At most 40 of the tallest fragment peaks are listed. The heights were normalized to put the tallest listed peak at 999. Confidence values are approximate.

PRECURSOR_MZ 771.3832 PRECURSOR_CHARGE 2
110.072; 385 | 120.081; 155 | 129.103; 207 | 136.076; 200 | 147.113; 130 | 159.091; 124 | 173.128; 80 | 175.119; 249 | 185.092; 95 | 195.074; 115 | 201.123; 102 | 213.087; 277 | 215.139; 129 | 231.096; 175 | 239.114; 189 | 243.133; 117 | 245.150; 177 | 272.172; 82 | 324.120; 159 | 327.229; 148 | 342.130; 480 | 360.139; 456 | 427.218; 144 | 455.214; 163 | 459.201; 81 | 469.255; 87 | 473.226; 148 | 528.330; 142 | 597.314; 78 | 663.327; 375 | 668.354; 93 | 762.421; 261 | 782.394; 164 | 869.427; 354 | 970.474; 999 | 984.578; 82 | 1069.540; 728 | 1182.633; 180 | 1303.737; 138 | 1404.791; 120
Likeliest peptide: ETEIVTSNAQFFR
Confidence: high
Other contenders: -
Monoisotopic mass: 1540.7522 Da; Error: -0.2 ppm; Intensity explained: 61%; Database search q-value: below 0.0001; Neutral mass: 1540.752 Da; Order not fixed by the main ion series: E1-T2
Fragment ions:
175.119  y1
469.255  y3
597.314  y4
668.354  y5
782.394  y6
869.427  y7
970.474  y8
1069.540  y9
1182.633  y10
231.096  b2
360.139  b3
473.226  b4
213.087  b2-H2O
342.130  b3-H2O
455.214  b4-H2O
173.128  VT-CO internal
201.123  VT internal
215.139  EI-CO internal
243.133  EI internal
120.081  imm(F)
Probably mixed in: HTGYVIELQNIVR, 2+, precursor 771.42. Ions: b2 239.114, b4 459.201, y8 984.578, y11 1303.737, y12 1404.791

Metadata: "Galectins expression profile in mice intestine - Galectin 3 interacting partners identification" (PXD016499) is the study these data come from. Sample origin: Mus musculus. Sample conditions: strain: C57BL/6; material: jejunum enterocytes. The digest was prepared with trypsin. The data were collected using HCD fragmentation.